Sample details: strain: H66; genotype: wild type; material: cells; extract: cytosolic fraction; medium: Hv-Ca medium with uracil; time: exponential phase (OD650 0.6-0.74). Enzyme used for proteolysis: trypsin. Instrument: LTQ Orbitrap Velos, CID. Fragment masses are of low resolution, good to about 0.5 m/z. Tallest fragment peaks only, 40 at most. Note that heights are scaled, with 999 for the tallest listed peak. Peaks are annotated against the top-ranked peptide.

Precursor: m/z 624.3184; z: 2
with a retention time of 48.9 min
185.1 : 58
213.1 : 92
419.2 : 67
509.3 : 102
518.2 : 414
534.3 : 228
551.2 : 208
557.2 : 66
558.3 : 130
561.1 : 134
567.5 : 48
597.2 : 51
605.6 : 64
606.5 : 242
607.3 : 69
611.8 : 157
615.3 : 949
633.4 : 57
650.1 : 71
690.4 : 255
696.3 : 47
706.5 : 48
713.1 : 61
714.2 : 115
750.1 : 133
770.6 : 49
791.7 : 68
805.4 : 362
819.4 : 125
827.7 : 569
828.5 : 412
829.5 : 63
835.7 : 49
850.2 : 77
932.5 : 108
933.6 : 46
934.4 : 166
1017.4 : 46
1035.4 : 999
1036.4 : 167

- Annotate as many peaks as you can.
  y3	419.2
y4	534.3
y5	633.4
y6	690.4
y7	805.4
y8	934.4
y9	1035.4
y9++	518.2
b2	213.1
b5	558.3
y9-H2O	1017.4
y9-H2O++	509.3
b6-H2O	597.2
b7-H2O	696.3
a2	185.1
a9	932.5
y9 13C	1036.4

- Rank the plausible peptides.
  - LVTEDGVDMLR (99%)

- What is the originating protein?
  Translation initiation factor IF-2 subunit beta (JK351_08195, A0A8T5CAQ3), residues 111 to 121 (shared; other genes: 1).

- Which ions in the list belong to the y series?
  y3, y4, y5, y6, y7, y8 and y9.

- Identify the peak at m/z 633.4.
  The peak at m/z 633.4 belongs to y5, i.e. the last 5 residues (VDMLR), charge 1+.

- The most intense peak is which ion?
  What appears at m/z 1035.4 is y9, namely the last 9 residues (TEDGVDMLR), charge 1+.